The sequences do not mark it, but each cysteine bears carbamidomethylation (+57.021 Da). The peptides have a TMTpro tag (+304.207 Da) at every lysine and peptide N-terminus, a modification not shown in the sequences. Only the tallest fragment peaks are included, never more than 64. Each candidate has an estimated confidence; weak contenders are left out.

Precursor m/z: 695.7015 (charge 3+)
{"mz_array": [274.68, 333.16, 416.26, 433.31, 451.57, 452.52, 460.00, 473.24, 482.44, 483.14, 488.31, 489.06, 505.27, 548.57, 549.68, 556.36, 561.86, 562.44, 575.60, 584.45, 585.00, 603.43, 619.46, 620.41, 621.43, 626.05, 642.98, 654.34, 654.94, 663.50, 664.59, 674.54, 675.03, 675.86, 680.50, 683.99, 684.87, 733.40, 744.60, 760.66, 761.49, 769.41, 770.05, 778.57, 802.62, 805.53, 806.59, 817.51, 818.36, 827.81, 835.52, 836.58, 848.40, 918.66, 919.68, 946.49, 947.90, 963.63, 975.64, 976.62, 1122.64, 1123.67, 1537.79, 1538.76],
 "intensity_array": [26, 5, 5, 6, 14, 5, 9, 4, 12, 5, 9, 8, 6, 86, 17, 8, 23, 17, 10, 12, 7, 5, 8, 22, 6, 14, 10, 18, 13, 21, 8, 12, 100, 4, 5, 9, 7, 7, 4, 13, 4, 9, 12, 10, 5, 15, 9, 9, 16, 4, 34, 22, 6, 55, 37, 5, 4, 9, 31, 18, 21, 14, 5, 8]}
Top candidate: QWADIGFQGDDPK 99%
Mods: only the fixed ones | Monoisotopic mass: 2084.0824 Da | Precursor error: +0.1 ppm | Matched intensity: 61% | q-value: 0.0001 | Protein: ELMO domain-containing protein 2 (Elmod2, Q8BGF6) | Location: 151-163 | Organism: Mus musculus | Neutral mass: 2084.083 Da | Stretches of unproven order: A3-D4
Annotated peaks: y1 451.57, y2 548.57, y3 663.50, y4 778.57, y5 835.52, y6 963.63, y6++ 482.44, y8++ 584.45, b1 433.31, b2 619.46, b4 805.53, b5 918.66, b5++ 460.00, b6 975.64, b6++ 488.31, b7 1122.64, b7++ 561.86, b8++ 626.05, b9++ 654.34, b11 1537.79, b11++ 769.41, y5-H2O 817.51, y6-NH3 946.49, y8-H2O++ 575.60, y1 iso1 452.52, y2 iso1 549.68, y3 iso1 664.59, b4 iso1 806.59, y5 iso1 836.58, b5 iso1 919.68, b6 iso1 976.62, b7 iso1 1123.67

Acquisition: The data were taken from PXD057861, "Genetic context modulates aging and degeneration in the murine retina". The sample derives from Mus musculus. Digestion of the proteins employed trypsin. Spectra were acquired by CID fragmentation; the instrument was Orbitrap Eclipse. Fragment tolerance: 0.5 m/z.